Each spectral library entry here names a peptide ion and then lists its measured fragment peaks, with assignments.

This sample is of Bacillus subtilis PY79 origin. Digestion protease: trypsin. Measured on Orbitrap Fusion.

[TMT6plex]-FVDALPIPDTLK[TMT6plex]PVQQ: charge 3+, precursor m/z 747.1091
    (110.07,11)
    (120.08,8) <Imm-F>
    (136.08,4)
    (147.08,3) <y1>
    (169.13,11) <int PV-CO>
    (176.16,4)
    (178.24,3)
    (183.15,10)
    (185.09,3) <int PD-CO>
    (188.16,3)
    (197.13,7) <int PV>
    (213.09,7) <int PD>
    (230.17,67) <cleaved tag>
    (233.13,4)
    (240.10,3)
    (241.08,5)
    (248.18,11)
    (257.12,19) <y2-H2O>
    (258.11,14) <y2-NH3>
    (259.27,64)
    (275.14,6) <y2>
    (296.12,5) <int PDT-H2O>
    (313.24,6)
    (314.14,8) <int PDT>
    (325.19,13) <int PVQ>
    (330.27,3)
    (349.24,4) <a1>
    (376.28,9)
    (377.24,14) <b1>
    (386.26,6)
    (471.26,16) <y4>
    (471.31,3)
    (473.33,3)
    (476.31,7) <b2>
    (554.39,2) <int K[TMT6plex]PV>
    (572.40,8) <int TLK[TMT6plex]>
    (591.34,79) <b3>
    (634.38,6) <a4>
    (662.37,100) <b4>
    (682.45,3) <int K[TMT6plex]PVQ>
    (687.42,3) <int DTLK[TMT6plex]>
    (733.41,19)
    (756.48,11)
    (766.47,4)
    (775.46,99) <b5>
    (784.48,39) <int PDTLK[TMT6plex]>
    (828.52,12) <y5>
    (846.50,5)
    (871.54,4)
    (872.51,11) <b6>
    (881.53,5) <int PDTLK[TMT6plex]P>
    (952.61,3)
    (957.60,3) <a7>
    (972.58,3)
    (980.60,4)
    (985.59,13) <b7>
    (994.61,4)
    (1042.65,4) <y7>
    (1087.61,3)
    (1108.66,4)
    (1254.73,9) <y9>
    (1257.72,4)
    (1770.07,5)
    (1950.17,3)
Match confidence: 0.99

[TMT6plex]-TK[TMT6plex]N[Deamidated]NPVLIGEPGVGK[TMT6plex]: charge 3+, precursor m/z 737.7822
    (110.07,2)
    (132.13,3)
    (144.15,2)
    (146.15,2)
    (175.12,3)
    (176.16,5)
    (188.16,3)
    (230.17,33) <cleaved tag>
    (245.18,16)
    (248.18,16)
    (259.27,100)
    (289.29,6)
    (315.26,8)
    (330.27,4)
    (343.26,10)
    (358.27,3) <y1-H2O>
    (376.28,20) <y1>
    (391.29,7)
    (414.29,7)
    (433.30,8) <y2>
    (485.33,4)
    (489.36,6)
    (504.37,3)
    (532.37,3) <y3>
    (543.34,3)
    (546.27,3)
    (557.34,5) <b6^2+>
    (589.39,4) <y4>
    (602.45,4)
    (614.38,10)
    (629.38,2)
    (645.38,2)
    (646.38,5)
    (674.35,2)
    (686.44,19) <y5>
    (703.49,3)
    (706.49,3)
    (731.52,3)
    (758.43,4)
    (803.50,48) <b3>
    (841.46,4)
    (847.55,8)
    (859.48,8)
    (862.56,4)
    (872.50,4) <y7>
    (917.55,18) <b4>
    (954.55,3)
    (972.56,9)
    (976.59,6)
    (986.59,4)
    (987.58,2)
    (1014.60,10) <b5>
    (1047.63,7)
    (1062.64,3)
    (1072.66,3)
    (1085.65,4)
    (1086.66,10)
    (1100.65,3)
    (1114.67,15)
    (1118.66,15)
    (1133.67,8)
    (1302.78,7)
    (1317.79,21)
    (1457.90,6)
Match confidence: 0.95

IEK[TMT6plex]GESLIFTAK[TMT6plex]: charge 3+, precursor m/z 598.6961
    (102.05,4) <Imm-E>
    (110.07,13)
    (120.08,19) <Imm-F>
    (173.13,7) <int SL-CO>
    (175.12,5)
    (176.16,4)
    (199.18,4)
    (201.12,5) <int SL>
    (215.14,3) <a2>
    (230.17,39) <cleaved tag>
    (233.17,4)
    (238.12,3)
    (248.14,3)
    (248.18,21)
    (259.27,100)
    (376.28,41) <y1>
    (414.29,4)
    (427.76,5)
    (447.31,40) <y2>
    (468.29,5)
    (471.28,3)
    (487.31,9) <int EK[TMT6plex]>
    (515.30,3)
    (536.31,4)
    (544.33,10) <int EK[TMT6plex]G>
    (548.36,47) <y3>
    (571.37,4)
    (600.39,6) <b3>
    (606.89,5)
    (613.35,4)
    (643.44,3)
    (645.38,3)
    (657.42,4) <b4>
    (671.41,8)
    (673.37,10) <int EK[TMT6plex]GE>
    (677.42,6) <y4-H2O>
    (695.43,61) <y4>
    (726.43,6)
    (742.40,7)
    (744.45,9)
    (758.46,4) <a5>
    (760.41,7)
    (786.46,13) <b5>
    (790.43,4)
    (808.52,12) <y5>
    (827.48,4)
    (845.50,13) <a6>
    (855.48,12) <b6-H2O>
    (867.55,6)
    (873.49,35) <b6>
    (958.58,20) <a7>
    (968.56,6) <b7-H2O>
    (986.57,19) <b7>
    (1038.53,4)
    (1067.63,13)
    (1099.66,4) <b8>
    (1150.67,5)
    (1214.66,12)
    (1261.72,14)
    (1553.87,4)
    (1635.92,4)
    (1653.96,4)
    (1730.01,5)
    (1794.05,7)
Match confidence: 0.99